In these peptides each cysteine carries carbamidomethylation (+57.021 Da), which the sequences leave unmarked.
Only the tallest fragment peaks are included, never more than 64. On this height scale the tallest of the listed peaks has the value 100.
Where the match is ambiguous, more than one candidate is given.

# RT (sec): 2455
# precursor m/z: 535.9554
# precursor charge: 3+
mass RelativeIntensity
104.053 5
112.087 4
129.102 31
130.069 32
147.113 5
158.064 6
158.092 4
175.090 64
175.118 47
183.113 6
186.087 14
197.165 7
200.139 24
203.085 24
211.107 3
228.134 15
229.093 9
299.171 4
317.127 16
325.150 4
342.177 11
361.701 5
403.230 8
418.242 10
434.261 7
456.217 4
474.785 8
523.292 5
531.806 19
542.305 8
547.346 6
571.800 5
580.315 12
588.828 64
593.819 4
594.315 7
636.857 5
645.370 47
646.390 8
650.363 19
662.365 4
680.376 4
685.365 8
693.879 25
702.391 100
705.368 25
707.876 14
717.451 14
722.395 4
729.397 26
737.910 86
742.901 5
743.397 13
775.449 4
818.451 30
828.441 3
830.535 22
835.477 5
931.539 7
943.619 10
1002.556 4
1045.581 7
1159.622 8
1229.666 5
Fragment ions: 175.12 -> y1+ +R; 403.23 -> y3+ +VE; 722.40 -> y5+ +YR; 361.70 -> y5++; 835.48 -> y6+ +I; 418.24 -> y6++; 474.79 -> y7++ +I; 531.81 -> y8++ +N; 588.83 -> y9++ +N; 645.37 -> y10++ +L; 702.39 -> y11++ +N; 737.91 -> y12++ +A; 203.09 -> b2+ +MA; 317.13 -> b3+ +N; 158.09 -> y1-NH3+; 542.31 -> y4-NH3+; 705.37 -> y5-NH3+; 818.45 -> y6-NH3+; 931.54 -> y7-NH3+; 1045.58 -> y8-NH3+; 523.29 -> y8-NH3++; 1159.62 -> y9-NH3+; 580.32 -> y9-NH3++; 636.86 -> y10-NH3++; 693.88 -> y11-NH3++; 729.40 -> y12-NH3++; 175.09 -> a2+; 186.09 -> AN internal; 200.14 -> NL-CO internal; 228.13 -> NL internal; 229.09 -> NN internal; 299.17 -> ANL internal; 342.18 -> NLN internal; 456.22 -> NLNN internal; 104.05 -> immonium M; 112.09 -> immonium R-NH3
Sequence: MANLNNIIYRVER, probability 99%
Modified residues: none
Precursor mass error: -0.8 ppm
Matched intensity: 74%

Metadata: Experimental condition: run type: standard. For these spectra the fragmentation method was HCD. The sample consists of synthetic peptides.